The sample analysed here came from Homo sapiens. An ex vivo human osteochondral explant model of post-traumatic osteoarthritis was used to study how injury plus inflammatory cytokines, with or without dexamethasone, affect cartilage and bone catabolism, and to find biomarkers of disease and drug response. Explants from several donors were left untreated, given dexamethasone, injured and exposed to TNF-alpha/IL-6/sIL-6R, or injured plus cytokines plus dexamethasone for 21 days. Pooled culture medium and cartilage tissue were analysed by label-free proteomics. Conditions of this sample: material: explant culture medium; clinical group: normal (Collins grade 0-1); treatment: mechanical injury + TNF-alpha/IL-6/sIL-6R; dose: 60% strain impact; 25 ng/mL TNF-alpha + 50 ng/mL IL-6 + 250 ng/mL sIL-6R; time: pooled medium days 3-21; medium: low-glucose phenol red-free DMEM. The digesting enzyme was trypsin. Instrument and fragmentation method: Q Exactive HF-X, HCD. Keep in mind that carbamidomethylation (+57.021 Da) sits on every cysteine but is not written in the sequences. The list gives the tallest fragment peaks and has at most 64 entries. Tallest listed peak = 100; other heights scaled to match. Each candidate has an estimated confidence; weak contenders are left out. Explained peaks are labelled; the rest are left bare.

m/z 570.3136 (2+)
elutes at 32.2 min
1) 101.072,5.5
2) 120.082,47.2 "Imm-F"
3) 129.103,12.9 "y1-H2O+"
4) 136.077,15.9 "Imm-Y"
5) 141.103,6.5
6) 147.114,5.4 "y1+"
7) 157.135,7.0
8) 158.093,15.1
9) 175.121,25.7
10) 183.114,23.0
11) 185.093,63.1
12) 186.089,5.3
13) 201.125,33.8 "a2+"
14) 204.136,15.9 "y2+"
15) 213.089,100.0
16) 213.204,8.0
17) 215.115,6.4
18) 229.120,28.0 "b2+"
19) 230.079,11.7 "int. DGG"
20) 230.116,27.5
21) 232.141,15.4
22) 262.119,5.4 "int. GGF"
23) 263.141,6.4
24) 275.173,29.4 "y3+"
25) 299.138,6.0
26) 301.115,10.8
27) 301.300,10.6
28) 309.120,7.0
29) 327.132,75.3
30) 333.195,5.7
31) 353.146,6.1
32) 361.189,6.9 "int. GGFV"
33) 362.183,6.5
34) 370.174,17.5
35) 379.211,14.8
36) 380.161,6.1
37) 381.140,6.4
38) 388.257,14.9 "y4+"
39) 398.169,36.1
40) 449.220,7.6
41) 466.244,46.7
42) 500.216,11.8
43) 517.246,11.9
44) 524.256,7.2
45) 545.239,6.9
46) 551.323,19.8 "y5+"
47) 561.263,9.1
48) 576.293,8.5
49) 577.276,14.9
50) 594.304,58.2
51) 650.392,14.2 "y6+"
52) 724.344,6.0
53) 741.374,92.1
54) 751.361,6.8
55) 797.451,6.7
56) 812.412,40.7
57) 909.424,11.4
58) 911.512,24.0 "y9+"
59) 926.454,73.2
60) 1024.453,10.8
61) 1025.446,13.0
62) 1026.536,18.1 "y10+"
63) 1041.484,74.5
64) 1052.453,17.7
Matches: {"LDGGFVYIAGK": "secure, 99%"}
Modifications: none
Share of listed intensity explained: 22%
Cleavages seen: 8 of 10
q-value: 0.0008
From protein: Serotransferrin (TF, P02787)
Protein positions: 410-420
Taxon: Homo sapiens
Residues whose order the peaks leave open: G3-F5